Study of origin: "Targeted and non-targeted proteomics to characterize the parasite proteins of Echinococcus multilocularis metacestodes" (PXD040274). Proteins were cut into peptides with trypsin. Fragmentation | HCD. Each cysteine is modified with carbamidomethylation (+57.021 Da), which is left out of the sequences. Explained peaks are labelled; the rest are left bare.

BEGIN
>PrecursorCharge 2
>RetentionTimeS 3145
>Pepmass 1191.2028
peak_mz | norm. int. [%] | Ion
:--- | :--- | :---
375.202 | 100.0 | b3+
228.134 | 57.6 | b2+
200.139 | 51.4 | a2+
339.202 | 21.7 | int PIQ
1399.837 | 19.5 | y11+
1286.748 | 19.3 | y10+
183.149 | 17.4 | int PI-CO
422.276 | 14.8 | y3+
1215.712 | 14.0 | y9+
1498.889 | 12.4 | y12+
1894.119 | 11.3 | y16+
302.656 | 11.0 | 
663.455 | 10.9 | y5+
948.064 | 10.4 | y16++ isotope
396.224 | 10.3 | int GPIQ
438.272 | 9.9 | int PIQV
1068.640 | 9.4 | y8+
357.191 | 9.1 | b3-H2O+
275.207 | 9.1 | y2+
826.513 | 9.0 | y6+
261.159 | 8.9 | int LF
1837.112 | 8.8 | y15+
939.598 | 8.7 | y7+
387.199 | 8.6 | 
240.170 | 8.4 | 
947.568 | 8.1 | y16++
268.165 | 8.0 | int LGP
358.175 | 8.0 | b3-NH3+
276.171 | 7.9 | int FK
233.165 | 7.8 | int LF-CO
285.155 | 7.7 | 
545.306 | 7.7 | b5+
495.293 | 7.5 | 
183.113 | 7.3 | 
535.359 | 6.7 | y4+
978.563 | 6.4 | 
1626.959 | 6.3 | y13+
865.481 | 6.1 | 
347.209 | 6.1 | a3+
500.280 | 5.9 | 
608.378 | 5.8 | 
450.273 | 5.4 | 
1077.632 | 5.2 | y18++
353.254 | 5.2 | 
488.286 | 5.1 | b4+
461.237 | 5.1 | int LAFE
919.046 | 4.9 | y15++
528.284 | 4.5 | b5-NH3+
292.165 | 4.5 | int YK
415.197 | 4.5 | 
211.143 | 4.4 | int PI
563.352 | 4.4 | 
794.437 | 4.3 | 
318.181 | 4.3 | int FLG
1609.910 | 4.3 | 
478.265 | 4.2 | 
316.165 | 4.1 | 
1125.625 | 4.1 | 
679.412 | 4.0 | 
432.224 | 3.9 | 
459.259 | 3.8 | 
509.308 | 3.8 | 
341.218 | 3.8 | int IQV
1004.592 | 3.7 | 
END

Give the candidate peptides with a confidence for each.
* NLFLGPIQVLAFELYKIFKK: 0.99

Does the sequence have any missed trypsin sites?
missed=2; after K16 and K19.

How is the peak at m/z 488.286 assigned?
The signal at m/z 488.286 corresponds to b4+, namely the first 4 residues (NLFL), charge 1+.

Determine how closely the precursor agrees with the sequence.
Calculated m/z 1191.2034 implies an error of -0.5 ppm.